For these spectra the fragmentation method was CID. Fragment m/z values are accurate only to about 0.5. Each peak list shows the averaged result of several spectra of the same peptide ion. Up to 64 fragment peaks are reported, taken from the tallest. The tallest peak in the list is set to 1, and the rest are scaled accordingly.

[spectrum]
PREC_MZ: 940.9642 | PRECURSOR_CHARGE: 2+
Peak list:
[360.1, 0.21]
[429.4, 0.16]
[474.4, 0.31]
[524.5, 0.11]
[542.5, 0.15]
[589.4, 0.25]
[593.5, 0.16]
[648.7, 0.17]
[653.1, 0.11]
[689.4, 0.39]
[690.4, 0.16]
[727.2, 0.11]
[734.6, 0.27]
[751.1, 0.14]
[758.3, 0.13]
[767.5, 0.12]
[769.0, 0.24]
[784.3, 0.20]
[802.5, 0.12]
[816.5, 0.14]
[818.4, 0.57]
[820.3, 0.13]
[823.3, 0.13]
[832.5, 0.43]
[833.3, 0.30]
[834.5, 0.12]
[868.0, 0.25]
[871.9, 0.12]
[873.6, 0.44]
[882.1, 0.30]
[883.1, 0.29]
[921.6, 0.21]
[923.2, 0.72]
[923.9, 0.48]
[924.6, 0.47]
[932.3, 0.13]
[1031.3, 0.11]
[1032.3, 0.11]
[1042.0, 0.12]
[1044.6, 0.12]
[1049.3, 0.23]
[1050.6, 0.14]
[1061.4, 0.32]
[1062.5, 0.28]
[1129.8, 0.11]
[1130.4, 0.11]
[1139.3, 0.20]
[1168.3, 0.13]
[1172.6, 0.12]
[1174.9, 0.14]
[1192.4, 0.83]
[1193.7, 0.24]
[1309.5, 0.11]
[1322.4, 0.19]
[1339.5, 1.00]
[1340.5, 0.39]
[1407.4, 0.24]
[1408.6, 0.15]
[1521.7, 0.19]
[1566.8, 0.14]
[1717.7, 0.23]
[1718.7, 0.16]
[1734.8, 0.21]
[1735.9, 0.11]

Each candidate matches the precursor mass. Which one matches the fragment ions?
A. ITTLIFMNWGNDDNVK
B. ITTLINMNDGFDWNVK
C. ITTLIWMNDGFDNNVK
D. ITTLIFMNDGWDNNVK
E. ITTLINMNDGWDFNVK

D, that is, ITTLIFMNDGWDNNVK. For the b and y ions, the match counts are 12 for A, 7 for B, 10 for C, 16 for D and 7 for E.

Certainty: near certain, 99%
Explained peaks: 360.1 = y3; 429.4 = b4; 474.4 = y4 or y8 2+; 524.5 = b5-H2O; 542.5 = b5; 589.4 = y5; 689.4 = b6; 690.4 = b6 isotope; 727.2 = y12 2+; 758.3 = y6-NH3; 802.5 = b7-H2O; 820.3 = b7; 832.5 = y7; 1061.4 = y9; 1192.4 = y10; 1339.5 = y11; 1340.5 = y11 isotope; 1521.7 = b13; 1717.7 = b15-NH3; 1718.7 = b15-NH3 isotope; 1734.8 = b15; 1735.9 = b15 isotope